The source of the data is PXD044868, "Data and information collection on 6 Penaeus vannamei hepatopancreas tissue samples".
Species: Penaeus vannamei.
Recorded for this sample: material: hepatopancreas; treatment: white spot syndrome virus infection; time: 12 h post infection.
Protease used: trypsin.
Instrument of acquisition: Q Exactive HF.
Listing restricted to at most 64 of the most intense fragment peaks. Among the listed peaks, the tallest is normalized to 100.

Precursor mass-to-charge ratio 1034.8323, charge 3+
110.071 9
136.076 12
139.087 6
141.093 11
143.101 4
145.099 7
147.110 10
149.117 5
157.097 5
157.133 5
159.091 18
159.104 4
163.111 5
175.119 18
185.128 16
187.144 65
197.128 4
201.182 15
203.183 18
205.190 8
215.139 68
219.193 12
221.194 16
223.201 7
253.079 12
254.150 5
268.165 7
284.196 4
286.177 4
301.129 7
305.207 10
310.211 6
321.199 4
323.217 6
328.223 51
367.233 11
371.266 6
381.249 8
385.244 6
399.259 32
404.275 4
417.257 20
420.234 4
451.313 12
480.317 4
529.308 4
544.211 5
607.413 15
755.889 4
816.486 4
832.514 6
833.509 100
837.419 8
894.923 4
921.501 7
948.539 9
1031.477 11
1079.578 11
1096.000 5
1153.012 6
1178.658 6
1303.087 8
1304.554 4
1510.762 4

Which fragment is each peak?
136.076 is Y immonium, 157.097 is internal VG, 157.133 is internal LA-CO, 159.091 is W immonium, 175.119 is y1, 185.128 is internal LA, 187.144 is a2, 197.128 is b2-H2O, 215.139 is b2, 284.196 is internal LAV, 301.129 is internal WN, 310.211 is b3-H2O, 328.223 is b3, 371.266 is a4, 381.249 is b4-H2O, 399.259 is b4, 417.257 is y4++, 480.317 is b5-H2O, 607.413 is y2, 755.889 is y10++, 816.486 is y4-NH3, 833.509 is y4, 837.419 is y11++, 894.923 is y12++, 948.539 is y5, 1031.477 is y15++, 1079.578 is y6, 1096.000 is y16++, 1153.012 is y17++, 1178.658 is y7, 1303.087 is y20++, 1510.762 is y10

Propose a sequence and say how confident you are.
TILAVGGWNEGSEDYSNMVMDPEK[+304.2054]R (confident, 99%)